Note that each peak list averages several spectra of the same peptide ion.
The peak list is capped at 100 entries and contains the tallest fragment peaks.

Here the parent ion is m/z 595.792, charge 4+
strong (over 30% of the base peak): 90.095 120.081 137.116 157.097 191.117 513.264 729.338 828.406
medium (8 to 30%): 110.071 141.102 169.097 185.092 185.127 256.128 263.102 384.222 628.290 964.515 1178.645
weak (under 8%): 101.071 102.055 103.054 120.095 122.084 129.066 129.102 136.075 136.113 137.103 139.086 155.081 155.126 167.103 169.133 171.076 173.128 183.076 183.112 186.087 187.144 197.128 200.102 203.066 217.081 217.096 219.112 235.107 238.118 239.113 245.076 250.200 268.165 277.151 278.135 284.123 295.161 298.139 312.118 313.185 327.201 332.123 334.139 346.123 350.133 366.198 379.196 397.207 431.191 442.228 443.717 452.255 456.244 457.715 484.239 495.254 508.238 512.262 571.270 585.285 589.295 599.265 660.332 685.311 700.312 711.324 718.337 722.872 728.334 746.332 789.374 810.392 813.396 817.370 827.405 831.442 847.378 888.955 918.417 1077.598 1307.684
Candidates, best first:
* SPAFDSIM(+57.02)AETLK(+57.02)VTDEAQR(+57.02) | 0.25
* SPAFDSIM(+57.02)AETLKVTDE(+57.02)AQR(+57.02) | 0.10
* SPAFDSIM(+57.02)AETLKVTD(+57.02)EAQR(+57.02) | 0.05
These differ only in where the modification sits.
Labelled peaks under the best match: 101.071 is immonium Q, 102.055 is immonium E, 120.081 is immonium F, 157.097 is a2, 185.092 is b2, 238.118 is b3-H2O, 256.128 is b3, 332.123 is int. FDS-H2O, 334.139 is int. AFD, 346.123 is int. TDE, 350.133 is int. FDS, 431.191 is int. PAFD, 700.312 is b7-H2O, 718.337 is b7, 729.338 is y12-NH3 2+

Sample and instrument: This one is from Escherichia coli. Fragmentation: HCD.